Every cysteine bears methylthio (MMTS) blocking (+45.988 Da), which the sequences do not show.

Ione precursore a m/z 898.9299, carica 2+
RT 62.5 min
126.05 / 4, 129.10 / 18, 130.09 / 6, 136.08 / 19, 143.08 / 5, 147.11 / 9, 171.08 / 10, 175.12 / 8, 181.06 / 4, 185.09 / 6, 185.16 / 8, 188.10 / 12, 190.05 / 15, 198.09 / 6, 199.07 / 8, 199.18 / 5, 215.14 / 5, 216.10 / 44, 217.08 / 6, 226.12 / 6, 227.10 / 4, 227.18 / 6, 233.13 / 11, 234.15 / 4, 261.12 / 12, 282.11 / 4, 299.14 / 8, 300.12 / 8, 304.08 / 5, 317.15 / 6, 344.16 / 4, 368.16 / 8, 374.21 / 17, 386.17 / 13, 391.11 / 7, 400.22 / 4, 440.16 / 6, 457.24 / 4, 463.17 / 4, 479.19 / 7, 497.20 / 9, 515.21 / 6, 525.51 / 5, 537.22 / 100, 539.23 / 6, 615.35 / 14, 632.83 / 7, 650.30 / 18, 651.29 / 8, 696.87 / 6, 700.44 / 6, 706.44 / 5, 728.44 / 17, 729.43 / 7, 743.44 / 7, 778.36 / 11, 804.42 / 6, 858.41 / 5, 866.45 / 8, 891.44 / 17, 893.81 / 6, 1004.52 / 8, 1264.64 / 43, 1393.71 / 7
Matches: {"NTTSEPYLLQIPGCSK": 0.99}
Formula: C77H125N19O26S2; Calculated mass: 1795.8485 Da; Matched intensity: 72%; Cleavages seen: 12 of 15
What each peak is: y1 147.11, y2 234.15, y4 440.16, y5 537.22, y6 650.30, y7 778.36, y8 891.44, y9 1004.52, y11 1264.64, y11^2 632.83, y12 1393.71, b2 216.10, b3 317.15, y1-18 129.10, y1-17 130.09, b2-18 198.09, b2-17 199.07, b3-18 299.14, b3-17 300.12, b4-18 386.17, b5-18 515.21, a2 188.10, LL-28 internal 199.18, SE internal 217.08, EP internal 227.10, LL internal 227.18, PY-28 internal 233.13, PY internal 261.12, PGC internal 304.08, PYL internal 374.21, PGCS internal 391.11, PYLLQ internal 615.35, PYLLQI internal 728.44, Imm-Y 136.08

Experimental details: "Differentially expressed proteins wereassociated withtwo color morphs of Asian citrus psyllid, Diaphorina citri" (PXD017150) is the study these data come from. Source species: Diaphorina citri. Protease for the digest: trypsin. Tandem mass spectra were obtained on Q Exactive.